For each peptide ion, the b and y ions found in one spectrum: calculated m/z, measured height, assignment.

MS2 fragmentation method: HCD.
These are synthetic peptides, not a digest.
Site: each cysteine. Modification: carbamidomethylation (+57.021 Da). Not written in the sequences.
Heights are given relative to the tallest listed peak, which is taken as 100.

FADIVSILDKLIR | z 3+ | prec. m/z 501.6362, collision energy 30
- [642.898, 100] = y11++
- [757.493, 74] = y6+
- [678.417, 54] = y12++
- [957.609, 50] = y8+
- [528.842, 49] = y9++
- [219.113, 42] = b2+
- [479.308, 29] = y8++
- [644.409, 29] = y5+
- [585.384, 28] = y10++
- [529.382, 27] = y4+
- [870.577, 24] = y7+
- [334.140, 23] = b3+
- [175.119, 23] = y1+
- [1056.678, 21] = y9+
- [288.203, 11] = y2+
- [401.287, 11] = y3+
- [435.792, 10] = y7++

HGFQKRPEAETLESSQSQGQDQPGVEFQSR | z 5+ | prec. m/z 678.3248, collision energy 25
- [919.463, 100] = y8+
- [460.235, 79] = y8++
- [666.321, 78] = y5+
- [762.384, 71] = b13++
- [697.862, 41] = b12++
- [537.278, 38] = y4+
- [641.320, 37] = b11++
- [805.900, 33] = b14++
- [822.410, 29] = y7+
- [849.416, 25] = b15++
- [913.445, 21] = b16++
- [765.389, 19] = y6+
- [638.310, 17] = b17+++
- [674.318, 13] = y12++
- [508.592, 12] = b13+++
- [590.797, 11] = b10++
- [537.602, 10] = b14+++
- [956.961, 10] = b17++
- [262.151, 10] = y2+
- [390.210, 9] = y3+
- [781.863, 8] = y14++
- [781.032, 8] = b21+++
- [1162.549, 8] = y10+
- [383.198, 7] = y6++
- [700.003, 7] = b19+++
- [738.347, 7] = y13++
- [465.577, 7] = b12+++
- [1020.990, 6] = b18++
- [1047.522, 6] = y9+
- [427.883, 6] = b11+++
- [823.718, 5] = b22+++
- [175.119, 5] = y1+
- [1049.501, 5] = b19++
- [742.689, 4] = b20+++
- [195.088, 4] = b2+
- [566.613, 4] = b15+++
- [845.893, 3] = y15++
- [1171.044, 3] = b21++
- [680.996, 3] = b18+++
- [1113.530, 3] = b20++
- [1347.629, 2] = y12+
- [581.778, 2] = y10++
- [333.664, 2] = y5++
- [269.143, 2] = y4++
- [394.200, 1] = b10+++

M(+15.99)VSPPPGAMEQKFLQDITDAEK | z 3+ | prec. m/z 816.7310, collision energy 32
- [247.111, 100] = b2+
- [1009.499, 80] = y18++
- [1058.025, 63] = y19++
- [334.143, 55] = b3+
- [960.972, 33] = y17++
- [563.267, 24] = y5+
- [347.193, 23] = y3+
- [147.113, 21] = y1+
- [1179.589, 20] = y10+
- [676.351, 19] = y6+
- [1101.541, 17] = y20++
- [1032.521, 16] = y9+
- [791.378, 14] = y7+
- [912.446, 12] = y16++
- [919.437, 11] = y8+
- [462.219, 10] = y4+
- [1920.937, 6] = y17+
- [1564.785, 5] = y13+
- [528.249, 4] = b5+

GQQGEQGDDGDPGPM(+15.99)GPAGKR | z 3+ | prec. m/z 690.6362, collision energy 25
- [492.258, 100] = y10++
- [878.881, 56] = y18++
- [721.820, 27] = y15++
- [685.290, 18] = b7+
- [1087.392, 16] = b11+
- [785.849, 14] = y16++
- [186.087, 14] = b2+
- [850.371, 10] = y17++
- [314.146, 10] = b3+
- [983.509, 9] = y10+
- [415.221, 7] = y8++
- [635.796, 5] = y13++
- [578.282, 4] = y12++
- [693.309, 4] = y14++
- [500.210, 3] = b5+
- [628.269, 3] = b6+
- [293.177, 2] = y6++
- [175.119, 2] = y1+
- [443.732, 2] = y9++

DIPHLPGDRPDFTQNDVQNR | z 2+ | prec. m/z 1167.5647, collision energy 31
- [1110.051, 100] = y19++
- [516.289, 56] = y4+
- [1121.533, 41] = y9+
- [1213.596, 34] = b11+
- [1053.509, 24] = y18++
- [745.359, 23] = y6+
- [745.361, 23] = y12++
- [463.230, 21] = b4+
- [576.314, 18] = b5+
- [879.911, 14] = y15++
- [175.119, 13] = y1+
- [1818.841, 11] = b16+
- [845.415, 10] = b8+
- [1333.613, 10] = y11+
- [1489.714, 8] = y12+
- [1001.516, 5] = b9+
- [974.465, 5] = y8+
- [1098.569, 4] = b10+

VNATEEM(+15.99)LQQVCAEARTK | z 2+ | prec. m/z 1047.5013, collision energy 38
- [835.409, 100] = y7+
- [1062.536, 96] = y9+
- [934.477, 96] = y8+
- [1190.595, 91] = y10+
- [214.119, 76] = b2+
- [475.299, 59] = y4+
- [1303.679, 47] = y11+
- [675.378, 37] = y6+
- [285.156, 35] = b3+
- [604.341, 14] = y5+
- [404.262, 11] = y3+
- [644.289, 10] = b6+

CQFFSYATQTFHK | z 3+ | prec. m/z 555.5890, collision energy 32
- [761.394, 100] = y6+
- [289.096, 89] = b2+
- [832.431, 66] = y7+
- [284.172, 64] = y2+
- [532.288, 56] = y4+
- [436.165, 52] = b3+
- [147.113, 32] = y1+
- [660.346, 28] = y5+
- [431.240, 26] = y3+
- [1082.526, 25] = y9+
- [670.265, 23] = b5+
- [583.233, 21] = b4+
- [615.301, 20] = y10++
- [381.201, 19] = y6++
- [995.495, 18] = y8+
- [541.767, 16] = y9++
- [416.719, 12] = y7++
- [688.835, 10] = y11++
- [498.251, 10] = y8++
- [1229.595, 4] = y10+
- [904.366, 4] = b7+
- [266.648, 3] = y4++

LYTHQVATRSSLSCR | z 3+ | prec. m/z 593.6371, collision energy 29
- [751.878, 100] = y13++
- [632.825, 58] = y11++
- [701.354, 51] = y12++
- [568.796, 25] = y10++
- [833.410, 20] = y14++
- [277.155, 15] = b2+
- [519.261, 10] = y9++
- [175.119, 6] = y1+
- [643.320, 2] = b5+
- [709.330, 2] = y6+
- [378.202, 2] = b3+
- [622.298, 2] = y5+

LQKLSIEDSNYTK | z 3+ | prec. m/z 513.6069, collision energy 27
- [649.335, 100] = y11++
- [727.326, 98] = y6+
- [856.368, 73] = y7+
- [713.365, 51] = y12++
- [612.299, 40] = y5+
- [242.150, 28] = b2+
- [570.361, 27] = b5+
- [248.160, 17] = y2+
- [147.113, 15] = y1+
- [1056.484, 13] = y9+
- [525.267, 12] = y4+
- [411.224, 11] = y3+
- [683.445, 11] = b6+
- [370.245, 10] = b3+
- [464.261, 9] = b8++
- [1169.568, 9] = y10+
- [406.747, 9] = b7++
- [483.329, 8] = b4+
- [342.226, 6] = b6++
- [969.452, 6] = y8+
- [696.854, 4] = b12++
- [364.167, 4] = y6++
- [485.230, 3] = y8++
- [285.684, 3] = b5++
- [306.653, 3] = y5++
- [428.688, 3] = y7++
- [812.488, 3] = b7+
- [564.798, 1] = b10++
- [927.515, 1] = b8+
- [1128.589, 1] = b10+
- [528.746, 1] = y9++
- [585.288, 1] = y10++

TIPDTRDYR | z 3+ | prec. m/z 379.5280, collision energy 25
- [461.723, 100] = y7++
- [355.683, 66] = y5++
- [338.182, 44] = y2+
- [215.139, 10] = b2+
- [453.209, 6] = y3+
- [413.196, 5] = y6++
- [175.119, 2] = y1+
- [518.265, 1] = y8++
- [305.159, 1] = y4++
- [710.358, 1] = y5+
- [825.385, 1] = y6+

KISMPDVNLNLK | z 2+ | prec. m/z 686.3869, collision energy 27
- [1130.587, 100] = y10+
- [912.515, 97] = y8+
- [1243.672, 26] = y11+
- [460.259, 24] = b4+
- [242.186, 16] = b2+
- [1043.555, 16] = y9+
- [1112.577, 14] = b10+
- [700.435, 12] = y6+
- [147.113, 11] = y1+
- [260.197, 8] = y2+
- [1225.661, 8] = b11+
- [374.240, 7] = y3+
- [601.367, 7] = y5+
- [672.339, 7] = b6+
- [329.218, 6] = b3+
- [998.534, 6] = b9+
- [456.761, 6] = y8++
- [771.407, 5] = b7+
- [815.462, 4] = y7+
- [613.334, 4] = b11++
- [885.450, 3] = b8+
- [443.229, 3] = b8++
- [487.324, 3] = y4+
- [556.792, 2] = b10++
- [499.771, 2] = b9++
- [622.339, 2] = y11++
- [522.281, 2] = y9++
- [557.312, 2] = b5+

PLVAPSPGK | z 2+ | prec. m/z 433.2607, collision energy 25
- [655.377, 100] = y7+
- [211.144, 65] = b2+
- [556.309, 40] = y6+
- [485.272, 33] = y5+
- [768.461, 24] = y8+
- [310.213, 23] = b3+
- [301.187, 20] = y3+
- [381.250, 12] = b4+
- [147.113, 7] = y1+
- [565.334, 5] = b6+
- [388.219, 4] = y4+
- [204.134, 2] = y2+
- [384.734, 2] = y8++

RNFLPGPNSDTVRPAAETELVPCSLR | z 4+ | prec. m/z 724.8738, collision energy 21
- [632.318, 100] = y5+
- [316.663, 39] = y5++
- [1027.009, 33] = b19++
- [1083.551, 22] = b20++
- [731.387, 14] = y6+
- [1133.085, 9] = b21++
- [911.963, 7] = b17++
- [722.703, 7] = b20+++
- [844.471, 6] = y7+
- [366.197, 6] = y6++
- [685.008, 6] = b19+++
- [531.304, 5] = b4+
- [727.879, 4] = b13++
- [962.487, 4] = b18++
- [641.994, 4] = b18+++
- [755.726, 3] = b21+++
- [847.442, 2] = b16++
- [789.397, 2] = y22+++
- [535.266, 2] = y4+
- [608.311, 2] = b17+++
- [1074.561, 2] = y9+
- [673.343, 2] = y12++
- [973.514, 2] = y8+
- [600.294, 1] = b11++
- [492.257, 1] = b9++
- [1135.066, 1] = y21++
- [738.039, 1] = y20+++
- [1001.007, 1] = y18++
- [811.924, 1] = b15++
- [375.235, 1] = y3+
- [957.491, 1] = y17++
- [537.784, 1] = y9++
- [649.828, 1] = b12++
- [899.978, 1] = y16++
- [602.306, 1] = y10++
- [448.741, 1] = b8++
- [175.119, 1] = y1+
- [422.739, 1] = y7++
- [549.770, 1] = b10++
- [849.454, 1] = y15++
- [487.260, 1] = y8++
- [418.220, 1] = b3+
- [288.203, 1] = y2+